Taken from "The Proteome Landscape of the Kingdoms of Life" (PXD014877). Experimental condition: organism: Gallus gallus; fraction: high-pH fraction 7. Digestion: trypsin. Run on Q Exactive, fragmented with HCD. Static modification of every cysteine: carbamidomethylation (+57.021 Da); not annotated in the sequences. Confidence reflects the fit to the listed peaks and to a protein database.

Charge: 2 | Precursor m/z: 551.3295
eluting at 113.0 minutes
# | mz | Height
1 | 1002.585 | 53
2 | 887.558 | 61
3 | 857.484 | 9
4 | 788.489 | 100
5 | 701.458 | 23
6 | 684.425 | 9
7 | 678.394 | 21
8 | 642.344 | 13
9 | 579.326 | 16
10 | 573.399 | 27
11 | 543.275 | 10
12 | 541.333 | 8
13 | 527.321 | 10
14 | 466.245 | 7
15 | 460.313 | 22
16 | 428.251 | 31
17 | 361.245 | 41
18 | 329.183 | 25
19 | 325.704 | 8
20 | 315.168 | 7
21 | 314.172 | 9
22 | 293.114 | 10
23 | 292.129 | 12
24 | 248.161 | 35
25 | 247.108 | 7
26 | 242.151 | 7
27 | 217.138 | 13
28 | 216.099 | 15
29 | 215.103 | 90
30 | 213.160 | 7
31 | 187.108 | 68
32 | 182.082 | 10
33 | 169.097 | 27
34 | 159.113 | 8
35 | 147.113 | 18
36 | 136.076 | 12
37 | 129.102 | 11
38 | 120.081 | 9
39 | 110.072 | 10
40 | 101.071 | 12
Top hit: VDVSQLVITK
Est. probability: 0.99
Mods: none | Chemical formula: C49H88N12O16 | Calculated mass: 1100.6441 Da | Precursor error: +0.3 ppm | Explained intensity: 77% | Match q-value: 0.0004 | Source protein: DNA polymerase (POLD1, A0A8V0X331) | Residues: 466-475 | Species: Gallus gallus | Precursor neutral mass: 1100.644 Da | Stretches of unproven order: none
Interpreted peaks: 101.07 imm(Q) | 129.10 y1-H2O | 147.11 y1 | 187.11 a2 | 213.16 int. LV | 215.10 b2 | 216.10 int. SQ | 242.15 int. QL | 248.16 y2 | 314.17 b3 | 315.17 int. VSQ | 329.18 int. SQL | 361.25 y3 | 428.25 int. VSQL | 460.31 y4 | 573.40 y5 | 642.34 b6 | 684.43 y6-NH3 | 701.46 y6 | 788.49 y7 | 887.56 y8 | 1002.59 y9